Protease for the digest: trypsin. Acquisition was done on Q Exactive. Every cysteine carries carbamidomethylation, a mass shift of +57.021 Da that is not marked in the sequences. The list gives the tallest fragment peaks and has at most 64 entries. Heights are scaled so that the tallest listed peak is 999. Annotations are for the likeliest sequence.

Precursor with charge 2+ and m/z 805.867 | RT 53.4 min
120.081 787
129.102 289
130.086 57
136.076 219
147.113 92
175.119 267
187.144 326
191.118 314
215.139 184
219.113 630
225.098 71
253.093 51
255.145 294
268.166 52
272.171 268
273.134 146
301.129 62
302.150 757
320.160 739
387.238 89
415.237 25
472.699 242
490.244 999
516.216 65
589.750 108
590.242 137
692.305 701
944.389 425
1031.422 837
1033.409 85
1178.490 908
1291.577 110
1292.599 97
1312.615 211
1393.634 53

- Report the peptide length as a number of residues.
  It has 14 residues.

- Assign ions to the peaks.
  y_1 +R at 175.119, y_2 +P at 272.171, y_4 +SM at 490.244, y_6 +SD at 692.305, y_8 +HD at 944.389, y_8²⁺ at 472.699, y_9 +S at 1031.422, y_9²⁺ at 516.216, y_10 +F at 1178.490, y_10²⁺ at 589.750, y_11 +I at 1291.577, b_2 +FA at 219.113, b_3 +T at 320.160, y_2-NH3 at 255.145, b_3-H2O at 302.150, b_4-H2O at 415.237, a_2 at 191.118, internal TI-CO at 187.144, internal TI at 215.139, internal SH at 225.098, internal HD at 253.093, F immonium at 120.081

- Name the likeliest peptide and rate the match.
  FATIFSHDSDSMPR
Reliability: confident, 99%